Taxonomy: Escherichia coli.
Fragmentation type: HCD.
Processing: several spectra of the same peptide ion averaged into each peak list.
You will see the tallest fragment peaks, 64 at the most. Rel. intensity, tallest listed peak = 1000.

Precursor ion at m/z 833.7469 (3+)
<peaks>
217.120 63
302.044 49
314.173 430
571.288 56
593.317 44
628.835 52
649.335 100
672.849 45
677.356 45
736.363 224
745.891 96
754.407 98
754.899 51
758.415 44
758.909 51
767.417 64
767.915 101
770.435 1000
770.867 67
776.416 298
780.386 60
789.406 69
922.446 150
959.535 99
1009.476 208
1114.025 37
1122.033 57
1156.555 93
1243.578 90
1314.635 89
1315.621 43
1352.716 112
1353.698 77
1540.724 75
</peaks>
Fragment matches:
649.335	y6
736.363	y7
922.446	y8
1009.476	y9
1156.555	y10
1243.578	y11
1314.635	y12
1540.724	y14
770.867	y14^2+
1122.033	y20^2+
959.535	b8
593.317	b10^2+
628.835	b11^2+
745.891	b13^2+
789.406	b14^2+
780.386	b14-H2O^2+
1315.621	y12 13C
Possible sequences:
#1 KKQAYKPDPEASFSWSANTSTR, 0.90
Modified residues: none; Calculated mass: 2498.2190 Da; From protein: Uncharacterized protein YjbD (yjbD, P32685); Residues: 66-87; Species: Escherichia coli; Order not shown by the fragments: Q3-D8, P9-E10, A17-R22